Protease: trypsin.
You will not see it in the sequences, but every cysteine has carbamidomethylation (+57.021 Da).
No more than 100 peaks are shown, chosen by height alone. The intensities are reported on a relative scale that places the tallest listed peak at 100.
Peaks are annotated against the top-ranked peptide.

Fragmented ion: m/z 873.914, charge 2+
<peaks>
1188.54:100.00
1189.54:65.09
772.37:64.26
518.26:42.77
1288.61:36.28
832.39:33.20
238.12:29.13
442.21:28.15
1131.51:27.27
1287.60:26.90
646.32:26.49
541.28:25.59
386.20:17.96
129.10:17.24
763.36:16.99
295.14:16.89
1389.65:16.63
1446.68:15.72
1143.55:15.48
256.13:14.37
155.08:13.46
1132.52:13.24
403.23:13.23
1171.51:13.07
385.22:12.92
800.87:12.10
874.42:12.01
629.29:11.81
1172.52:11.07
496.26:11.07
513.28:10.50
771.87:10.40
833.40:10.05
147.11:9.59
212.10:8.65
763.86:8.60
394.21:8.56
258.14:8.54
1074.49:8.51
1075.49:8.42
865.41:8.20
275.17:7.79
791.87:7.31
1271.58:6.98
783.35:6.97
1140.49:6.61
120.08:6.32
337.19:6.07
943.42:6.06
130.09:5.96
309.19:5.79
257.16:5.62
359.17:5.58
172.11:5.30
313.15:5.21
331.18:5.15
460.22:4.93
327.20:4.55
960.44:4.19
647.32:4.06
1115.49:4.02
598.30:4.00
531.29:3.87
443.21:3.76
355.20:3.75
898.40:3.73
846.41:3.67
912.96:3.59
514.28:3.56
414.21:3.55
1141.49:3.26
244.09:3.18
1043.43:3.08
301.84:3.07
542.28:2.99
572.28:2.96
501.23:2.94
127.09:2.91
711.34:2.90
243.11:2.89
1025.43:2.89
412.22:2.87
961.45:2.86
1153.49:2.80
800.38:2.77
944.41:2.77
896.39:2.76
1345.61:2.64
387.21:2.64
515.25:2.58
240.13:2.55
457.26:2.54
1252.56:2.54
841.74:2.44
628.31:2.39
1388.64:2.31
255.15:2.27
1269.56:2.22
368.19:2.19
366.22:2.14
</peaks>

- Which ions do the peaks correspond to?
  120.08 -> F immonium; 127.09 -> GP-CO internal; 129.10 -> y1-H2O+; 130.09 -> y1-NH3+; 147.11 -> y1+; 155.08 -> GP internal; 212.10 -> GPG internal; 238.12 -> PGT-H2O internal; 244.09 -> QD internal; 256.13 -> PGT internal; 257.16 -> y2-H2O+; 258.14 -> y2-NH3+; 275.17 -> y2+; 313.15 -> GPGT internal; 331.18 -> a4+; 355.20 -> PGTV internal; 359.17 -> b4+; 385.22 -> y3-H2O+; 386.20 -> y3-NH3+; 387.21 -> y3-NH3+ iso1; 403.23 -> y3+; 412.22 -> PGTVG internal; 442.21 -> b5-H2O+; 443.21 -> b5-H2O+ iso1; 460.22 -> b5+; 501.23 -> y4-NH3+; 518.26 -> y4+; 541.28 -> b6-H2O+; 542.28 -> b6-H2O+ iso1; 598.30 -> b7-H2O+; 628.31 -> y5-H2O+; 629.29 -> y5-NH3+; 646.32 -> y5+; 647.32 -> y5+ iso1; 771.87 -> y14++; 791.87 -> y15-NH3++; 800.38 -> y15++; 832.39 -> y6+; 833.40 -> y6+ iso1; 898.40 -> b10-NH3+; 943.42 -> y7-NH3+; 1074.49 -> y8+; 1075.49 -> y8+ iso1; 1131.51 -> y9+; 1132.52 -> y9+ iso1; 1171.51 -> y10-NH3+; 1172.52 -> y10-NH3+ iso1; 1188.54 -> y10+; 1189.54 -> y10+ iso1; 1287.60 -> y11+; 1288.61 -> y11+ iso1; 1388.64 -> y12+

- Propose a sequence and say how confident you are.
  FGPGTVGGNQWQDQQK
P(correct): 99%